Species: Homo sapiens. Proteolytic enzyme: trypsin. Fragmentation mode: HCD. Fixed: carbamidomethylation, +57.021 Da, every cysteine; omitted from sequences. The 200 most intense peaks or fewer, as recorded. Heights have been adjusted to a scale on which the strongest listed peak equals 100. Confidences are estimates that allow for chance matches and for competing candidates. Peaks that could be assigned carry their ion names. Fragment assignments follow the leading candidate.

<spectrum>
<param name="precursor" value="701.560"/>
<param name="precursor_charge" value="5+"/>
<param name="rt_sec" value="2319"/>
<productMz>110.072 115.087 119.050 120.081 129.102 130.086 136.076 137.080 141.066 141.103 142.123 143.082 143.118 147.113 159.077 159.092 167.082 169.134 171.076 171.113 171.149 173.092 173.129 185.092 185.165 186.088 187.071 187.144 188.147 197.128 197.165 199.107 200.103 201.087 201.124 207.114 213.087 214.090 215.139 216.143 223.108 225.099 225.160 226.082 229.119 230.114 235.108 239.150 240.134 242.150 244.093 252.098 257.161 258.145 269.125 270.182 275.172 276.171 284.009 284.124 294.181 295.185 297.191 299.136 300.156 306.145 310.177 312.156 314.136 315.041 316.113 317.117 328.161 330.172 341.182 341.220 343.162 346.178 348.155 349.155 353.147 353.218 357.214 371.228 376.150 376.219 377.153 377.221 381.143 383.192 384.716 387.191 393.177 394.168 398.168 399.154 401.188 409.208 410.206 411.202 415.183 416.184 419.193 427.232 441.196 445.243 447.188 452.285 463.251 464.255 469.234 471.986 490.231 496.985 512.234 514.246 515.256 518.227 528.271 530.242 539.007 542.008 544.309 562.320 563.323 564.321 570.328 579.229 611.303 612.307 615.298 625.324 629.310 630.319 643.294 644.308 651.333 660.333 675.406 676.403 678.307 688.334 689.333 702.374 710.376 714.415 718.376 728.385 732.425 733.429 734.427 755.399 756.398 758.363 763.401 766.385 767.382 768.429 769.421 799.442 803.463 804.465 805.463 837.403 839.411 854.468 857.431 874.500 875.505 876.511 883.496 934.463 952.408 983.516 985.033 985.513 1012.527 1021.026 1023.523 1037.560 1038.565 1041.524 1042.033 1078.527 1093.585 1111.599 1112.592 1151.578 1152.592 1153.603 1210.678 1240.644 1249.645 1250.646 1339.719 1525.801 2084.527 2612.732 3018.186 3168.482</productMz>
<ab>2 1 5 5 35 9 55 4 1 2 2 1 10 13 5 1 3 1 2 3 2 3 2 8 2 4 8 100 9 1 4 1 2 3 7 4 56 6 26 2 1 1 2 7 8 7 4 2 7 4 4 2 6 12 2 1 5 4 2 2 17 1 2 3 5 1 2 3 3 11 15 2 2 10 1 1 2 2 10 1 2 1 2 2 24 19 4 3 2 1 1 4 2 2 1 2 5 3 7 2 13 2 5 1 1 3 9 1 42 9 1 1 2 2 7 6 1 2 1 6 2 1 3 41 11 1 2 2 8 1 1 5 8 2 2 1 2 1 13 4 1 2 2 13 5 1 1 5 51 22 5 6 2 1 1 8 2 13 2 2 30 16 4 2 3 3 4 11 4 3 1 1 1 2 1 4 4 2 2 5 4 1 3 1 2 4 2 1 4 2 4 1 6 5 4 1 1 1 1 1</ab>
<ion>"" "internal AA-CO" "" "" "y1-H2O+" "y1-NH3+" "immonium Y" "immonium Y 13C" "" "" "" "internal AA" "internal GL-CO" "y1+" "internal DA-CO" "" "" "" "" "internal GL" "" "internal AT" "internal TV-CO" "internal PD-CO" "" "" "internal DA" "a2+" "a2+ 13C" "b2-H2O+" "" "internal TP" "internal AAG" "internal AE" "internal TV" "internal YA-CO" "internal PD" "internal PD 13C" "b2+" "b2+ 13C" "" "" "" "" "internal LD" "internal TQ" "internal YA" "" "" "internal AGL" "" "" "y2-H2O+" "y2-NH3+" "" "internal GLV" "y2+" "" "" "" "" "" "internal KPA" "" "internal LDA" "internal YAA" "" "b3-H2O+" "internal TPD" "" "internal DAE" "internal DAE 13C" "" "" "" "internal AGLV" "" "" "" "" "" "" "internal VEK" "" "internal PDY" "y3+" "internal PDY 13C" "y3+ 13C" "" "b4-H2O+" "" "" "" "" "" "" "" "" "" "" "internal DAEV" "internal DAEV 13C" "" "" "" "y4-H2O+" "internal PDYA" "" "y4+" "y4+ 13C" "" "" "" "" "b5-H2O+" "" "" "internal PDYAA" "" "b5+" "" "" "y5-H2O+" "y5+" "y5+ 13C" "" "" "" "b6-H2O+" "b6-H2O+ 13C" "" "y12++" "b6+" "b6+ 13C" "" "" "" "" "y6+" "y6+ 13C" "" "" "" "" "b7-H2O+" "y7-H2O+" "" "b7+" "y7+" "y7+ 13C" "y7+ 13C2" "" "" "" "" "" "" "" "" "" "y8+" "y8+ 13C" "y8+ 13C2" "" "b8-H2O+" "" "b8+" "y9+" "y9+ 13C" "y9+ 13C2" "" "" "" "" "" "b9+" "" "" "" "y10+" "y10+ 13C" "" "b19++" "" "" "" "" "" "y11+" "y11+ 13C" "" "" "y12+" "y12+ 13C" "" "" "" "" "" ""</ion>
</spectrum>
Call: TLDAEVVEKPAKEETVVEN[+0.9840]ATPDYAAGLVSTQK, probability 0.95; TLDAEVVEKPAKEETVVENATPDYAAGLVSTQK with an M+1 precursor, probability 0.05
Cleavages seen: 19 of 32
Organism: Homo sapiens
Neutral mass: 3502.764 Da